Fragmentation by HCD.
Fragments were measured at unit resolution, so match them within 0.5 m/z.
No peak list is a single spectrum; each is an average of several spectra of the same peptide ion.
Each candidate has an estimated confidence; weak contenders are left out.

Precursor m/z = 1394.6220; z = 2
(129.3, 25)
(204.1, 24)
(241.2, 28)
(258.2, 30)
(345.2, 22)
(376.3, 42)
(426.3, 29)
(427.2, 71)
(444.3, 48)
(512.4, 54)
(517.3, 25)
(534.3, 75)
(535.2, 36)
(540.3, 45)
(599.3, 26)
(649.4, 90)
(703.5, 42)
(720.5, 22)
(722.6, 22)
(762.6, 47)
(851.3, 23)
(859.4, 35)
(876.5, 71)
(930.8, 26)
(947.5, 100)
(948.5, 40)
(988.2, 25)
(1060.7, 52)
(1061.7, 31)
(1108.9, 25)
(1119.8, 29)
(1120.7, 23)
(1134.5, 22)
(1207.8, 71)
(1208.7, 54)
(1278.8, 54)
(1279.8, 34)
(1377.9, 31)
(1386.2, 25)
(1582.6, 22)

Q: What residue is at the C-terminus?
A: Lysine, symbol K.

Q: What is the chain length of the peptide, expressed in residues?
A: It has 26 residues.

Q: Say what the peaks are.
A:
ion	m/z
y3	376.3
y5	534.3
y6	649.4
y7	762.6
y8	876.5
y9	947.5
y10	1060.7
y11	1207.8
y12	1278.8
y13	1377.9
b2	258.2
b4	444.3
b6	720.5
y1-H2O	129.3
y5-NH3	517.3
b2-NH3	241.2
b4-H2O	426.3
b4-NH3	427.2
b5-NH3	540.3
y9 iso1	948.5
y10 iso1	1061.7
y11 iso1	1208.7
y12 iso1	1279.8

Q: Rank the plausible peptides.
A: QEADIYSDQSGGC[+57.0215]VAFLANIDSANDK - 0.99